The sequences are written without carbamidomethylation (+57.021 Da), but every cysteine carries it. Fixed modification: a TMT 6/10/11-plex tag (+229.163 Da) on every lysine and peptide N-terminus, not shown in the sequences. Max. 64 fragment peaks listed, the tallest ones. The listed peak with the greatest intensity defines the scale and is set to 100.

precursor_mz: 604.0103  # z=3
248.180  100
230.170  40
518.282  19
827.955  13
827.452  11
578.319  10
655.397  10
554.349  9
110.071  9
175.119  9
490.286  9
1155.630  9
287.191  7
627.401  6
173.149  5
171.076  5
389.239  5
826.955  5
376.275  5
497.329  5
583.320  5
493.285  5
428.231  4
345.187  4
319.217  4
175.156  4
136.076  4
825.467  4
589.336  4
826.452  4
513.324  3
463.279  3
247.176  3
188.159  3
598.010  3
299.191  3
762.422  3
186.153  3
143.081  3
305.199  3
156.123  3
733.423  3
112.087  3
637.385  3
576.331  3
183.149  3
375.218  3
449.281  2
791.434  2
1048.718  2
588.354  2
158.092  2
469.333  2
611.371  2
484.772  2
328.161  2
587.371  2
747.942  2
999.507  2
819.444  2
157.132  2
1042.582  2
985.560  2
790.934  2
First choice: GPLGTP[Oxidation]GP[Oxidation]P[Oxidation]GKP[Oxidation]GR - 0.75
Explained peaks: {"112.087": "R-NH3 immonium", "158.092": "y1-NH3", "175.119": "y1", "230.170": "intact tag", "287.191": "b1", "328.161": "y3-NH3", "345.187": "y3", "469.333": "a3", "484.772": "y7-NH3 2+", "493.285": "y7 2+", "497.329": "b3", "554.349": "b4", "578.319": "y9 2+", "598.010": "prec-H2O 3+", "627.401": "a5", "637.385": "b5-H2O", "655.397": "b5", "733.423": "b11 2+", "762.422": "y13 2+", "825.467": "b7", "985.560": "y7", "1042.582": "y8", "1155.630": "y9"}

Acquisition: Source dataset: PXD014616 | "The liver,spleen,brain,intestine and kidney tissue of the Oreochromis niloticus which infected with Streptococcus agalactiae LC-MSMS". The sample was taken from Oreochromis niloticus niloticus. Sample conditions: fraction: 10. Proteins were digested with trypsin. The fragmentation method was HCD, and the measurements were made on Q Exactive.